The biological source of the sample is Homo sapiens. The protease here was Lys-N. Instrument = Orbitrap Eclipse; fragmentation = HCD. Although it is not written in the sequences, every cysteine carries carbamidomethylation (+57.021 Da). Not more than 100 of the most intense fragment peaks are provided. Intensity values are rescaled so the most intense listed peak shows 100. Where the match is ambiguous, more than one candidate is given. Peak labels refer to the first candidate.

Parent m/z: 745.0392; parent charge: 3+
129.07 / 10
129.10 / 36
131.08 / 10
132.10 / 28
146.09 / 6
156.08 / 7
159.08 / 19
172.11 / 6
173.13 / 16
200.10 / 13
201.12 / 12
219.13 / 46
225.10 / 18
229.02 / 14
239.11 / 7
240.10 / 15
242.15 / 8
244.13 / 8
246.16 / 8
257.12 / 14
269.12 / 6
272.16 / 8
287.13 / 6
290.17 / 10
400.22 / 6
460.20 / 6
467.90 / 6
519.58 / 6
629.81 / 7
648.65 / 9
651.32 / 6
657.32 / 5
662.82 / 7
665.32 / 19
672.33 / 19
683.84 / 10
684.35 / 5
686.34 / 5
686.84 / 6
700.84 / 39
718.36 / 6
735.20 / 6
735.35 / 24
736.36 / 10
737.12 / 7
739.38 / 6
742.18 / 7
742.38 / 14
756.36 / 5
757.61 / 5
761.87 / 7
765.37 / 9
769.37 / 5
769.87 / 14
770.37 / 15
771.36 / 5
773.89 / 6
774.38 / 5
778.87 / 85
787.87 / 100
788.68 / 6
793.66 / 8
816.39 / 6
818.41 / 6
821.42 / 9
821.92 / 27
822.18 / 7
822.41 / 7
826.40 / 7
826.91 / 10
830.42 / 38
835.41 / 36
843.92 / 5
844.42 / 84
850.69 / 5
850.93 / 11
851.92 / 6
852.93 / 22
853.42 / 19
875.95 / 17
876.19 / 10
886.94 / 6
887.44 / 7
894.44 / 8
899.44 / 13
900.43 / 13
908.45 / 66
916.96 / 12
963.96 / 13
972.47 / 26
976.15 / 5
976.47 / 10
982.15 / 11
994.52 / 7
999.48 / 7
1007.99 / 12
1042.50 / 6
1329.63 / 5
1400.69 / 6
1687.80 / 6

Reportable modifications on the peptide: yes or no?
Modifications to report: none.

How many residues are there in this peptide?
The peptide has 21 residues.

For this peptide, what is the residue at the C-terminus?
Leucine or isoleucine, written L/I.

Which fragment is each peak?
132.10 y1+ | 219.13 y2+ | 290.17 y3+ | 244.13 b2+ | 460.20 b4+ | 629.81 b11++ | 1329.63 b12+ | 665.32 b12++ | 1400.69 b13+ | 700.84 b13++ | 787.87 b15++ | 844.42 b16++ | 908.45 b17++ | 972.47 b18++ | 1007.99 b19++ | 201.12 y2-H2O+ | 272.16 y3-H2O+ | 400.22 y4-H2O+ | 735.35 b14-H2O++ | 778.87 b15-H2O++ | 835.41 b16-H2O++ | 899.44 b17-H2O++ | 963.96 b18-NH3++ | 999.48 b19-NH3++ | 1042.50 b20-H2O++ | 131.08 int(TG-CO) | 159.08 int(TG) | 172.11 int(QA-CO) | 200.10 int(QA) | 242.15 int(LQ) | 257.12 int(QQ) | 269.12 int(QAS-H2O) | 287.13 int(QAS)

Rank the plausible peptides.
KDSETGENIRQAASSLQQASL [0.99]

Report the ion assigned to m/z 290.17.
m/z 290.17 is assigned as y3+, that is, the last 3 residues (ASL), charge 1+.